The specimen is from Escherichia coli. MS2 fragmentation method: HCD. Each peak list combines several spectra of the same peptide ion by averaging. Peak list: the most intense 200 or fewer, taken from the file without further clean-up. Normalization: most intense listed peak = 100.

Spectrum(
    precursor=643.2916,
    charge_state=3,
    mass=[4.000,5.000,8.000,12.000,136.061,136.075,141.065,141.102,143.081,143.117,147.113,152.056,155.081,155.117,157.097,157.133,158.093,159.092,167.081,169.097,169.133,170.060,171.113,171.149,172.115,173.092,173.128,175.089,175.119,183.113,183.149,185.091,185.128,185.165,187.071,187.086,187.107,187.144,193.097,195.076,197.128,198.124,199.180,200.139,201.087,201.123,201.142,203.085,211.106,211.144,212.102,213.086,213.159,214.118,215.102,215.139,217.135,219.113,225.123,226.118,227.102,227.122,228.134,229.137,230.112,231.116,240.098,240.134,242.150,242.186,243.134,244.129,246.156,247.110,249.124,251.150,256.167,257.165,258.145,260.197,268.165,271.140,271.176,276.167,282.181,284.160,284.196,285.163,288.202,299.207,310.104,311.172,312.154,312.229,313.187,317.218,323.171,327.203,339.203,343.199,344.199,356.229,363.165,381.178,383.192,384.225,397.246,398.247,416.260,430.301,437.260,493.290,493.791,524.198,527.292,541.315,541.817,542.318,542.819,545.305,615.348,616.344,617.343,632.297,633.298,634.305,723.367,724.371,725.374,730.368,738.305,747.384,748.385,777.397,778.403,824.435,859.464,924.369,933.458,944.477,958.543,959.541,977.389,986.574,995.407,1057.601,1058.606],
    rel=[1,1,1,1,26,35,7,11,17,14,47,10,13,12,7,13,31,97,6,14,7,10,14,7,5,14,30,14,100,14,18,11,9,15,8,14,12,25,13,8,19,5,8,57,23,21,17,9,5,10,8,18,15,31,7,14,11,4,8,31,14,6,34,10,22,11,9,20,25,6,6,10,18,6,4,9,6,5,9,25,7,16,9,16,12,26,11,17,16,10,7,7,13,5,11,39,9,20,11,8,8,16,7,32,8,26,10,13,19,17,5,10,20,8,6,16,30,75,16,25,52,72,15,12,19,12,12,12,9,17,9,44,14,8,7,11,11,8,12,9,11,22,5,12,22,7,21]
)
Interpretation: LQEDHDN[Deamidated]AAWMAEQLR, high, 99%
PTMs: deamidation on N7
Molecular formula: C81H122N24O29S
Monoisotopic mass: 1926.8530 Da
Bonds covered: 10 of 15
Protein: Low specificity L-threonine aldolase (ltaE, P75823)
Residues: 249-264
Protein's organism: Escherichia coli
Order not fixed by the main ion series: L1-Q2, E3-D6, N7-A8
Peaks accounted for:
158.09: y1-NH3
159.09: immonium W
175.12: y1
225.12: b2-NH3
242.15: b2
271.18: y2-NH3
288.20: y2
343.20: a3
398.25: y3-H2O
416.26: y3
527.29: y4-H2O
545.31: y4
616.34: y5
617.34: y5 isotope
738.31: b6
747.38: y6
748.39: y6 isotope
924.37: b8
933.46: y7
977.39: b9-H2O
995.41: b9